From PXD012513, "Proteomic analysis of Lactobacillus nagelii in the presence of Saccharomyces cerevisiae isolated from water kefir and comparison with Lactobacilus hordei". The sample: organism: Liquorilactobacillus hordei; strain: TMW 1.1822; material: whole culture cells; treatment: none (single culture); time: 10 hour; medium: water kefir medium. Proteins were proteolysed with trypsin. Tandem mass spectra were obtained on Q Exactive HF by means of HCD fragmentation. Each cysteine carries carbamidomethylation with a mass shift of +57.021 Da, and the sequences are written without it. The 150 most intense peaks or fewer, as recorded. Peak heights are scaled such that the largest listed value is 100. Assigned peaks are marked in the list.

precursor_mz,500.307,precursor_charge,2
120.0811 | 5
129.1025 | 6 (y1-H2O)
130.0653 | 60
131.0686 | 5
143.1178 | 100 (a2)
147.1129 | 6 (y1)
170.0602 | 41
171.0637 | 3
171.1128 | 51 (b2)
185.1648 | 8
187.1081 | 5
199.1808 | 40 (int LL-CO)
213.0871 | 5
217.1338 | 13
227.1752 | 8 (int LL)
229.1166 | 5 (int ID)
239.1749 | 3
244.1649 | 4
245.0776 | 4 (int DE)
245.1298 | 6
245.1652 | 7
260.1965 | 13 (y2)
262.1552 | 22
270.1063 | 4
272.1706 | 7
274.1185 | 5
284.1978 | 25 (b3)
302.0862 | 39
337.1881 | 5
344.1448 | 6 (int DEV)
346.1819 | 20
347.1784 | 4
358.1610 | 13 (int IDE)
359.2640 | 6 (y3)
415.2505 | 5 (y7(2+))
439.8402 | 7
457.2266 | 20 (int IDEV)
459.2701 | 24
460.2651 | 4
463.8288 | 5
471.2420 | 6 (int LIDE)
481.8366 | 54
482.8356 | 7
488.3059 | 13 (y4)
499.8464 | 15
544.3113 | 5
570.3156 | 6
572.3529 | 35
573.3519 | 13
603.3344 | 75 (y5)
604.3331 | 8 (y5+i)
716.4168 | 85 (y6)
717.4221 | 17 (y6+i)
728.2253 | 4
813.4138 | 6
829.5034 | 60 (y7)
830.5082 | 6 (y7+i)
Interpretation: GLLIDEVLK
Confidence: 0.99
Lower-ranked matches: none
Molecular formula: C46H82N10O14; Intensity explained: 56%; Bonds covered: 7 of 8; Order taken from the database: G1-L2